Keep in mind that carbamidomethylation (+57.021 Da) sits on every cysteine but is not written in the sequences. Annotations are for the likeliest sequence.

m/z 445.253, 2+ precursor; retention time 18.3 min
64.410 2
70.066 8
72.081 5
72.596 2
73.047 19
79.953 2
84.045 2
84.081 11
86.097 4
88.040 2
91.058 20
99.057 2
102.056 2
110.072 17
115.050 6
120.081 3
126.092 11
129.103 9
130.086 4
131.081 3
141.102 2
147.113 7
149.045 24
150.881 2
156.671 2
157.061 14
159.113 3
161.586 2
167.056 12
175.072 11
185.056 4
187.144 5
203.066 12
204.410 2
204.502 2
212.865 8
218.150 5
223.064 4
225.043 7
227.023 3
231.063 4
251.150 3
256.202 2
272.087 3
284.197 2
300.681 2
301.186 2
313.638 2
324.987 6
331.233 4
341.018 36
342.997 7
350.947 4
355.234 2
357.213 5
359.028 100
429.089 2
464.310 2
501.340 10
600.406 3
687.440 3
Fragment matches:
Imm-V 72.081
Imm-K-NH3 84.081
Imm-L/I 86.097
Imm-D 88.040
Imm-K(ac)-NH3 126.092
y1-H2O 129.103
y1-NH3 130.086
y1 147.113
a2 175.072
b2-H2O 185.056
b2 203.066
y2 218.150
b3-H2O 272.087
y3 331.233
y4 501.340
y5 600.406
y6 687.440
Candidate sequences:
1. SDSVK(ac)LAK | 99%
Chemical formula: C38H68N10O14
Bond coverage: 6 of 7
Cleavage: one end was not made by the enzyme
Order not fixed by the main ion series: S1-D2

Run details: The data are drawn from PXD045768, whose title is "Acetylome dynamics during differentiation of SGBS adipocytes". Origin (species): Homo sapiens. Urea lysis, reduction/alkylation, tryptic digestion, acetyl-lysine peptide immunoaffinity enrichment (PTMScan); label-free nanoLC C18 170 min gradient, Q Exactive HF positive-mode DDA top 10. Sample details: strain: SGBS; material: differentiating adipocytes (cells); treatment: adipogenic differentiation; extract: acetyl-lysine immunoaffinity enriched peptides. Enzymatic digestion was performed using trypsin. Run on Q Exactive HF.